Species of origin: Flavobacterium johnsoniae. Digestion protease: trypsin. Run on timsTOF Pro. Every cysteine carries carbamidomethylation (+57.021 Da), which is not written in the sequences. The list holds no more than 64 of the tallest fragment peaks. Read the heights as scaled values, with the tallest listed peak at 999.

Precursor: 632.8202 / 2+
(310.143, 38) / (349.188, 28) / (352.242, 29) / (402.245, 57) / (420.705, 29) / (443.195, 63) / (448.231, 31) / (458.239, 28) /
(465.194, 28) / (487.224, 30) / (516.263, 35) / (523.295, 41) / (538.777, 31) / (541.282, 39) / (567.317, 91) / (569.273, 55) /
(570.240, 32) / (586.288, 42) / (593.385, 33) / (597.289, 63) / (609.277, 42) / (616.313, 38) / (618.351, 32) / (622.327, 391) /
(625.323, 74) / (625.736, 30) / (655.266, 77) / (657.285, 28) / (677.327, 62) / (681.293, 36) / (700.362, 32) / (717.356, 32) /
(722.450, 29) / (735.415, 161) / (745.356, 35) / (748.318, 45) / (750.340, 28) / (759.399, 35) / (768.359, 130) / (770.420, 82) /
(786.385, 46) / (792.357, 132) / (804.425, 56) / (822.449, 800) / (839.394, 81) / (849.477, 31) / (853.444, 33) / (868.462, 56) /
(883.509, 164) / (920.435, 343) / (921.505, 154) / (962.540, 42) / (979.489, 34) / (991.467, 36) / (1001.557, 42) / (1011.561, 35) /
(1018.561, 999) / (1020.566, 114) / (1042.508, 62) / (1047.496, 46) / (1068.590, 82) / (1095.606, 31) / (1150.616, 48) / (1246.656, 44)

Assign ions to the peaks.
mz,ion
402.245,y3 +LNR
622.327,y5 +GY
735.415,y6 +I
822.449,y7 +S
921.505,y8 +V
1018.561,y9 +P
443.195,b4
804.425,y7-H2O
1001.557,y9-NH3

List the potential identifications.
{"DMPVSIGYLNR": "very strong"}

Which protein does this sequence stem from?
Transcription-repair-coupling factor (mfd, A5FKM8), residues 636 to 646.